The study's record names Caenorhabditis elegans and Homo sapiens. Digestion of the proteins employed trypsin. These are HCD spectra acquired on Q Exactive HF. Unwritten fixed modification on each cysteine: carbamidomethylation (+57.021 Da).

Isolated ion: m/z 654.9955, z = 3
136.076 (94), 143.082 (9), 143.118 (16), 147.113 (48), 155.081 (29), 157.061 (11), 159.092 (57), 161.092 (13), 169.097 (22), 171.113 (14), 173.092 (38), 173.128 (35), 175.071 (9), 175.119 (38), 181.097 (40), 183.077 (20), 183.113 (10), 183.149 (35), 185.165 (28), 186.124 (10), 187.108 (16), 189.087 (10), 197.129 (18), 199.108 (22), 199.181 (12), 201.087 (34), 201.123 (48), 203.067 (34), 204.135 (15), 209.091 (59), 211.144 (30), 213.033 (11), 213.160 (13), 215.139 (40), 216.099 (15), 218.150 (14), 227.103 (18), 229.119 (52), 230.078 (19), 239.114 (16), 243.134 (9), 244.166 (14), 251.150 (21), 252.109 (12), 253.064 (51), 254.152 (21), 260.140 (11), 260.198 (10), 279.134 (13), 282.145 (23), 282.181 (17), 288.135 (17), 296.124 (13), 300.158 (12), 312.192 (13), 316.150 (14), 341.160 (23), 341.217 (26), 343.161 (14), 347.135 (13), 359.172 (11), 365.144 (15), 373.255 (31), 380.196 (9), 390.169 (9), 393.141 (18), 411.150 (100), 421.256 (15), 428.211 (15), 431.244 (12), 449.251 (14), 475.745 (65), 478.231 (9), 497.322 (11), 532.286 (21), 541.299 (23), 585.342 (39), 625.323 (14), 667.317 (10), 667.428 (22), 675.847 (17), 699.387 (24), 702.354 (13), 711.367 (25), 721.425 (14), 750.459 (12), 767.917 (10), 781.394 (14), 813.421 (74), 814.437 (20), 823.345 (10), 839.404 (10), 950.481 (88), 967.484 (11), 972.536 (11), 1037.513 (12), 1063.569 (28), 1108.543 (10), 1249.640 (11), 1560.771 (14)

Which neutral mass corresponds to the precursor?
Subtract 1.00728 from the m/z and multiply the result by 3: 1961.965 Da.

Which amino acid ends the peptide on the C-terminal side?
Arginine (R).

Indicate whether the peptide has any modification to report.
No, none.

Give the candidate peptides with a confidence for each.
  EPSDLATWIHNNPDVVR | 0.99

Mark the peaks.
immonium W: 159.092
y1: 175.119
a2: 199.108
b2-H2O: 209.091
b2: 227.103
b3-H2O: 296.124
internal DLA: 300.158
internal SDL: 316.150
internal ATW-H2O: 341.160
internal ATW: 359.172
y3: 373.255
b4-H2O: 411.150
y8++: 475.745
y9++: 532.286
y5: 585.342
y10++: 625.323
y11++: 675.847
y6: 699.387
y12-H2O++: 702.354
y12++: 711.367
y13++: 767.917
y7: 813.421
y8: 950.481
y9: 1063.569
y10: 1249.640

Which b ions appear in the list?
b2.

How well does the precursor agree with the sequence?
The mass error is +2.6 ppm, as the calculated m/z is 654.9938.